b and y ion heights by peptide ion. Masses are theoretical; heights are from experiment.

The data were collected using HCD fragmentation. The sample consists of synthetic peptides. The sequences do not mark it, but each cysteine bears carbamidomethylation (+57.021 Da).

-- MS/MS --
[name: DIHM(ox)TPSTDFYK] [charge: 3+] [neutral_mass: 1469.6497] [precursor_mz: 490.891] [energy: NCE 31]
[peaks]
147.1128 ... 999 "y1+"
229.1183 ... 287 "b2+"
286.6394 ... 45 "y4++"
307.6338 ... 22 "b5++"
310.1761 ... 473 "y2+"
356.1602 ... 11 "b6++"
366.1772 ... 216 "b3+"
429.2056 ... 295 "y7++"
457.2445 ... 302 "y3+"
513.2126 ... 202 "b4+"
572.2715 ... 494 "y4+"
614.2603 ... 489 "b5+"
621.7766 ... 144 "y10++"
673.3192 ... 447 "y5+"
678.3187 ... 54 "y11++"
760.3512 ... 516 "y6+"
798.3451 ... 47 "b7+"
857.4039 ... 166 "y7+"
899.3928 ... 7 "b8+"
1014.4197 ... 15 "b9+"

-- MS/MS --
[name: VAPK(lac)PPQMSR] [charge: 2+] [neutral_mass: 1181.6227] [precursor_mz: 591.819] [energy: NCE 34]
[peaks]
171.1128 ... 63 "b2+"
175.1190 ... 24 "y1+"
262.1510 ... 4 "y2+"
268.1656 ... 4 "b3+"
309.6550 ... 20 "y5++"
358.1814 ... 192 "y6++"
393.1915 ... 7 "y3+"
458.2395 ... 31 "y7++"
468.2816 ... 8 "b4+"
506.7658 ... 257 "y8++"
521.2501 ... 4 "y4+"
542.2844 ... 14 "y9++"
618.3028 ... 74 "y5+"
715.3556 ... 999 "y6+"
915.4717 ... 42 "y7+"
1012.5244 ... 214 "y8+"

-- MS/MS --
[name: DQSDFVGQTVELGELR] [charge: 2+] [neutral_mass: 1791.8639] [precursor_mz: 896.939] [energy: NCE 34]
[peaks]
175.1190 ... 168 "y1+"
244.0928 ... 309 "b2+"
288.2030 ... 175 "y2+"
331.1248 ... 63 "b3+"
417.2456 ... 24 "y3+"
446.1518 ... 162 "b4+"
474.2671 ... 149 "y4+"
587.3511 ... 150 "y5+"
593.2202 ... 76 "b5+"
692.2886 ... 37 "b6+"
716.3937 ... 150 "y6+"
815.4622 ... 130 "y7+"
916.5098 ... 257 "y8+"
1044.5684 ... 109 "y9+"
1101.5898 ... 999 "y10+"
1200.6583 ... 334 "y11+"
1347.7267 ... 121 "y12+"
1462.7537 ... 64 "y13+"
1549.7856 ... 111 "y14+"

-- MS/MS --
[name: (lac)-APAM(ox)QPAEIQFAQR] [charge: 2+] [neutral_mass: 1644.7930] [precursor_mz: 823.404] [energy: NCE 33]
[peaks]
175.1190 ... 118 "y1+"
241.1183 ... 112 "b2+"
303.1775 ... 37 "y2+"
312.1554 ... 137 "b3+"
374.2146 ... 65 "y3+"
459.1908 ... 19 "b4+"
521.2831 ... 78 "y4+"
530.2827 ... 37 "y9++"
587.2494 ... 9 "b5+"
649.3416 ... 101 "y5+"
751.8746 ... 58 "y13++"
762.4257 ... 101 "y6+"
891.4683 ... 61 "y7+"
962.5054 ... 60 "y8+"
1059.5582 ... 999 "y9+"
1187.6167 ... 141 "y10+"
1334.6521 ... 25 "y11+"
1405.6892 ... 20 "y12+"

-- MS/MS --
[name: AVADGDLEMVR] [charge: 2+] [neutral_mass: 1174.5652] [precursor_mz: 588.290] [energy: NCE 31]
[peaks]
171.1128 ... 986 "b2+"
175.1190 ... 360 "y1+"
242.1499 ... 160 "b3+"
274.1874 ... 62 "y2+"
324.1809 ... 5 "y5++"
405.2278 ... 206 "y3+"
503.2371 ... 16 "y9++"
534.2704 ... 150 "y4+"
642.3093 ... 21 "b7+"
647.3545 ... 318 "y5+"
762.3815 ... 107 "y6+"
819.4029 ... 408 "y7+"
934.4299 ... 421 "y8+"
1005.4670 ... 999 "y9+"
1104.5354 ... 13 "y10+"

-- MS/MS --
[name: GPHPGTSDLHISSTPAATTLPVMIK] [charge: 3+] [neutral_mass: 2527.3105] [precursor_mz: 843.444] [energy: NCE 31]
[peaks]
147.1128 ... 462 "y1+"
155.0815 ... 145 "b2+"
260.1969 ... 71 "y2+"
292.1404 ... 196 "b3+"
294.1829 ... 87 "y5++"
375.1643 ... 102 "b8++"
391.2374 ... 999 "y3+"
490.3058 ... 99 "y4+"
500.2358 ... 484 "b10++"
556.7778 ... 109 "b11++"
571.3361 ... 17 "y11++"
587.3585 ... 335 "y5+"
600.2938 ... 79 "b12++"
634.2944 ... 61 "b7+"
694.3337 ... 197 "b14++"
700.4426 ... 93 "y6+"
742.8600 ... 11 "b15++"
749.3213 ... 126 "b8+"
778.3786 ... 127 "b16++"
801.4903 ... 149 "y7+"
813.8972 ... 148 "b17++"
833.9634 ... 172 "y16++"
862.4053 ... 110 "b9+"
864.4210 ... 117 "b18++"
902.5380 ... 72 "y8+"
914.9448 ... 63 "b19++"
971.4869 ... 129 "b20++"
973.5751 ... 75 "y9+"
999.4643 ... 192 "b10+"
1044.6122 ... 22 "y10+"
1069.5475 ... 22 "b22++"
1070.5696 ... 67 "y21++"
1112.5483 ... 86 "b11+"
1119.0959 ... 97 "y22++"
1141.6649 ... 405 "y11+"
1242.7126 ... 40 "y12+"
1329.7446 ... 97 "y13+"
1387.6600 ... 6 "b14+"
1416.7767 ... 148 "y14+"
1529.8607 ... 40 "y15+"
1555.7500 ... 36 "b16+"

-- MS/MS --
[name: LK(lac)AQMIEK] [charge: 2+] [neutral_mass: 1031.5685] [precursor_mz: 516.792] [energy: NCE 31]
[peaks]
147.1128 ... 350 "y1+"
276.1554 ... 221 "y2+"
314.2074 ... 347 "b2+"
360.1915 ... 2 "y6++"
385.2445 ... 93 "b3+"
389.2395 ... 124 "y3+"
443.7388 ... 16 "b7++"
460.2495 ... 121 "y7++"
513.3031 ... 40 "b4+"
520.2800 ... 75 "y4+"
644.3436 ... 111 "b5+"
648.3385 ... 99 "y5+"
719.3756 ... 999 "y6+"
757.4277 ... 24 "b6+"
886.4703 ... 7 "b7+"
919.4917 ... 258 "y7+"

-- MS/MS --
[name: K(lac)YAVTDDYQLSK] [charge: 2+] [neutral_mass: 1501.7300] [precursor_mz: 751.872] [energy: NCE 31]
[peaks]
147.1128 ... 999 "y1+"
234.1448 ... 78 "y2+"
347.2289 ... 34 "y3+"
364.1867 ... 124 "b2+"
377.1925 ... 10 "y6++"
435.2238 ... 143 "b3+"
475.2875 ... 63 "y4+"
485.2298 ... 2 "y8++"
638.3508 ... 76 "y5+"
753.3777 ... 229 "y6+"
865.3938 ... 4 "b7+"
868.4047 ... 20 "y7+"
969.4524 ... 121 "y8+"
1028.4572 ... 28 "b8+"
1068.5208 ... 63 "y9+"
1139.5579 ... 118 "y10+"
1269.5997 ... 6 "b10+"
1302.6212 ... 25 "y11+"

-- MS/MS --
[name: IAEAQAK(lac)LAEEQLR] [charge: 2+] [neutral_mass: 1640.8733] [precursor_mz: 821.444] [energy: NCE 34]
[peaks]
175.1190 ... 223 "y1+"
185.1284 ... 437 "b2+"
288.2030 ... 70 "y2+"
314.1711 ... 277 "b3+"
385.2082 ... 130 "b4+"
416.2616 ... 153 "y3+"
513.2667 ... 45 "b5+"
545.3042 ... 203 "y4+"
584.3038 ... 47 "b6+"
674.3468 ... 325 "y5+"
745.3839 ... 876 "y6+"
784.4199 ... 50 "b7+"
858.4680 ... 922 "y7+"
1058.5841 ... 797 "y8+"
1129.6212 ... 999 "y9+"
1257.6797 ... 432 "y10+"
1328.7168 ... 263 "y11+"
1457.7594 ... 118 "y12+"
1528.7965 ... 36 "y13+"

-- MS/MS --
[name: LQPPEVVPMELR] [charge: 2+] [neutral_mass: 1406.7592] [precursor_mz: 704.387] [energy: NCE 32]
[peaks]
175.1190 ... 263 "y1+"
242.1499 ... 155 "b2+"
288.2030 ... 154 "y2+"
339.2027 ... 29 "b3+"
417.2456 ... 3 "y3+"
422.2415 ... 11 "y7++"
436.2554 ... 16 "b4+"
486.7628 ... 10 "y8++"
535.2892 ... 71 "y9++"
583.8156 ... 999 "y10++"
645.3389 ... 167 "y5+"
647.8448 ... 6 "y11++"
744.4073 ... 72 "y6+"
843.4757 ... 113 "y7+"
972.5182 ... 44 "y8+"
1069.5710 ... 98 "y9+"
1120.5707 ... 5 "b10+"
1166.6238 ... 230 "y10+"